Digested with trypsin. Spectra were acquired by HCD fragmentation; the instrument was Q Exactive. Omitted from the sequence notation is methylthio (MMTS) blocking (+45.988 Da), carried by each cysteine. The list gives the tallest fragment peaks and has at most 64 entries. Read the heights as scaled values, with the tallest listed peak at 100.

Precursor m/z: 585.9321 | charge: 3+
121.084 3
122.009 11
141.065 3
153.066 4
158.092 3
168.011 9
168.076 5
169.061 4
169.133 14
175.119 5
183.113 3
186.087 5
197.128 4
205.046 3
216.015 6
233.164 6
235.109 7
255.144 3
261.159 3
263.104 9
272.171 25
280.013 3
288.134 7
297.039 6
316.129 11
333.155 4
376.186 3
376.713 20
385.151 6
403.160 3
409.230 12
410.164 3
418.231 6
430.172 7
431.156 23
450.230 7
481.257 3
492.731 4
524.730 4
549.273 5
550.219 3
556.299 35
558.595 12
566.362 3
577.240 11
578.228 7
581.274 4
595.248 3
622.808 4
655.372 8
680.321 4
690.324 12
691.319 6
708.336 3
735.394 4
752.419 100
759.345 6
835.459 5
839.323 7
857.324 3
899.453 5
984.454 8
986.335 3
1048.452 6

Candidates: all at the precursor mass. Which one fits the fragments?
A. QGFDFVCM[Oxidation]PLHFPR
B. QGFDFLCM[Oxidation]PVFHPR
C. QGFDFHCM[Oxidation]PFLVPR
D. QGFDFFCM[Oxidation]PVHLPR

B. Number of matched b and y ions: 7 for A, 17 for B, 6 for C and 6 for D.

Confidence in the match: high
Fragment ions: 158.092 a2; 168.076 b2-H2O; 169.061 b2-NH3; 169.133 internal-PV-CO; 175.119 y1; 186.087 b2; 197.128 internal-PV; 233.164 internal-FL-CO; 235.109 internal-FD-CO; 255.144 y2-NH3; 261.159 internal-FL; 263.104 internal-FD; 272.171 y2; 297.039 internal-CM[Oxidation]; 316.129 b3-NH3; 333.155 b3; 376.186 internal-DFL; 376.713 y6(2+); 409.230 y3; 418.231 y7-CH4SO(2+); 430.172 b4-H2O; 431.156 b4-NH3; 450.230 y7(2+); 481.257 internal-PVFH; 492.731 y8-CH4SO(2+); 524.730 y8(2+); 549.273 y9-CH4SO(2+); 556.299 y4; 577.240 b5-H2O; 578.228 b5-NH3; 581.274 y9(2+); 595.248 b5; 655.372 y5; 690.324 b6-H2O; 708.336 b6; 735.394 y6-NH3; 752.419 y6; 835.459 y7-CH4SO; 839.323 b7-H2O; 857.324 b7; 899.453 y7; 984.454 y8-CH4SO; 1048.452 y8